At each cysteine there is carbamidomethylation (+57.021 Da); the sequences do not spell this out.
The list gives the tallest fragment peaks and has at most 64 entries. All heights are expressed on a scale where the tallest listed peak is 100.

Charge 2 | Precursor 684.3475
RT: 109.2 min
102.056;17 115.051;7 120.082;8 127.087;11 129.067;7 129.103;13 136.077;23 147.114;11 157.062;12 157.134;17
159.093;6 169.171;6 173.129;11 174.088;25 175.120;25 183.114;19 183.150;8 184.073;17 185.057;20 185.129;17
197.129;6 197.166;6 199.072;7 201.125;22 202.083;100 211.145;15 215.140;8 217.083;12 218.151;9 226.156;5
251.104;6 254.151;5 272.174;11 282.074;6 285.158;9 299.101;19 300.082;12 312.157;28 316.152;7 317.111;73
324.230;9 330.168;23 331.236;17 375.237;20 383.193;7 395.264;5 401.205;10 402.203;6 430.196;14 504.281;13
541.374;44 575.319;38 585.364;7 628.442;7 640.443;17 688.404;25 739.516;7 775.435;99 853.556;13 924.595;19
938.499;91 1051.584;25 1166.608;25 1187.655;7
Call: NSDLYSLAESIR [99%]
Mods: none; Formula: C58H94N16O22; Share of listed intensity explained: 64%; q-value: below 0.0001; Source protein: Glycolipid 2-alpha-mannosyltransferase 1 (MNT1, Q00310); Position in protein: 119-130; Protein's organism: Candida albicans; Residues whose order the peaks leave open: N1-S2, S10-I11
What each peak is: y(1) = 175.120 | y(3) = 375.237 | y(4) = 504.281 | y(5) = 575.319 | y(6) = 688.404 | y(7) = 775.435 | y(8) = 938.499 | y(9) = 1051.584 | y(10) = 1166.608 | b(2) = 202.083 | b(3) = 317.111 | b(4) = 430.196 | b(2)-18 = 184.073 | b(2)-17 = 185.057 | b(3)-18 = 299.101 | b(3)-17 = 300.082 | a(2) = 174.088 | a(4) = 402.203 | internal LA-28 = 157.134 | internal LA = 185.129 | internal ES-18 = 199.072 | internal ES = 217.083 | internal YS = 251.104 | internal SDL = 316.152 | internal SLAE = 401.205 | immonium E = 102.056 | immonium Y = 136.077
Probably co-isolated: LSEIANVVPIIAK (2+), giving y(1) = 147.114 | b(2) = 201.125 | y(2) = 218.151 | b(3) = 330.168 | y(3) = 331.236 | y(5) = 541.374 | y(6) = 640.443 | y(7) = 739.516 | y(8) = 853.556 | y(9) = 924.595

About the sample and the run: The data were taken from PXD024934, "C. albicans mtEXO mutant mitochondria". The sample derives from Candida albicans. Sample conditions: material: isolated mitochondria; extract: FASP trypsin digest. The proteins were cleaved with trypsin. Acquisition details: instrument LTQ Orbitrap Elite, fragmentation HCD.